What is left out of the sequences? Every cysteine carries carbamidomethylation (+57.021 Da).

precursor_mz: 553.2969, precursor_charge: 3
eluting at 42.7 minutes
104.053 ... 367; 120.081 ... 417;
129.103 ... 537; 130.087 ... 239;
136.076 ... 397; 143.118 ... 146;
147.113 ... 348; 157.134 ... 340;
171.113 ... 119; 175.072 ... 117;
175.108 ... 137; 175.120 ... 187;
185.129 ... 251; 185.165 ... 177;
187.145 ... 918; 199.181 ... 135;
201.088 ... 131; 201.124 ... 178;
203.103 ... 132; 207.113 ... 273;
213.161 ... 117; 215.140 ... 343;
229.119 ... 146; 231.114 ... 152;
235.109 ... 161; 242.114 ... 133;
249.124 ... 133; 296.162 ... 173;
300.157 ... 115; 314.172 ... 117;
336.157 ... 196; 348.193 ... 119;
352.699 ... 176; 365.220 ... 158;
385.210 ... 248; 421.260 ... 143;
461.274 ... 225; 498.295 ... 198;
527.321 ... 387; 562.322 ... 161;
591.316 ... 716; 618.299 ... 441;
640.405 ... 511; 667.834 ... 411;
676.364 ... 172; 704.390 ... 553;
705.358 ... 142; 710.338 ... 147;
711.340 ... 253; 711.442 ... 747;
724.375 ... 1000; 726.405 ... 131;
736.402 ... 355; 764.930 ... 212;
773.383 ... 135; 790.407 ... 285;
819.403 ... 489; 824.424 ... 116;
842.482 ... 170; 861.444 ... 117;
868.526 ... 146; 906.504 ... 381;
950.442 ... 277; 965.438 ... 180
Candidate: LAAEIIDAANNTGASVK, probability 0.98
Modified residues: none; Chemical formula: C70H120N20O26; Calculated monoisotopic mass: 1656.8683 Da; Precursor mass error: +0.4 ppm; Explained intensity: 20%; Bond coverage: 10 of 16; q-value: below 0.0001; Order taken from the database: L1-A2, A3-E4, I6-D7, G13-V16
Fragment matches: 147.113 -> y1 +K, 461.274 -> y5, 562.322 -> y6 +T, 676.364 -> y7 +N, 790.407 -> y8 +N, 861.444 -> y9 +A, 185.129 -> b2 +LA, 385.210 -> b4 +AE, 498.295 -> b5 +I, 726.405 -> b7 +ID, 129.103 -> y1-H2O, 130.087 -> y1-NH3, 773.383 -> y8-NH3, 157.134 -> a2
Likely co-fragmented peptide: KVLADLAMNNPEAFK, 3+, precursor 554.30. Ions: 365.220 -> y3, 527.321 -> b5, 591.316 -> y5, 640.405 -> b6, 705.358 -> y6, 711.442 -> b7, 819.403 -> y7, 842.482 -> b8, 950.442 -> y8

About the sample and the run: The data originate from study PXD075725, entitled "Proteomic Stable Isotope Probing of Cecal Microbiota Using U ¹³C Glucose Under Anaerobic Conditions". Conditions of this sample: organism: mouse cecal microbiota; treatment: 100% U-13C glucose labelling; medium: deoxygenated M9 medium with 0.3 g/L sodium thioglycolate; setting: anaerobic incubation. Enzyme: trypsin. The fragmentation method was HCD, and the measurements were made on Orbitrap Fusion Lumos.